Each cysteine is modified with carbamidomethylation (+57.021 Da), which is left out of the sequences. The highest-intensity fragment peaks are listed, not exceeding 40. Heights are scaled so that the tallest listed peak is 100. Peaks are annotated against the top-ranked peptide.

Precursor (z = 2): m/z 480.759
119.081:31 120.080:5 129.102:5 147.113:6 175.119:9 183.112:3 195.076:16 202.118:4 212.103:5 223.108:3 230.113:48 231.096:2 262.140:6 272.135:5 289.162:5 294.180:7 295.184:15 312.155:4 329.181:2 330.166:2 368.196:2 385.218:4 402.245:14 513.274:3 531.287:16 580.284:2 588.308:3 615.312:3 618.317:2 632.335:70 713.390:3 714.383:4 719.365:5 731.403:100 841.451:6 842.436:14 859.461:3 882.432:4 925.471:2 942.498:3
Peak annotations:
mz,ion
175.119,y1
202.118,a2
212.103,b2-H2O
230.113,b2
231.096,int TE
272.135,y2-NH3
289.162,y2
312.155,b3-NH3
329.181,b3
330.166,int VTE
385.218,y3-NH3
402.245,y3
513.274,y4-H2O
531.287,y4
615.312,y5-NH3
632.335,y5
713.390,y6-H2O
714.383,y6-NH3
731.403,y6
841.451,y7-H2O
842.436,y7-NH3
859.461,y7
Call: TQVTELNR
Probability: 99%
PTMs: none; Molecular formula: C39H69N13O15; Calculated mass: 959.5036 Da; Matched intensity: 73%; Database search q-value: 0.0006; Measured neutral mass: 959.503 Da

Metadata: Recorded for this sample: material: cells. Proteins were proteolysed with trypsin. The instrument used was Orbitrap Fusion Lumos.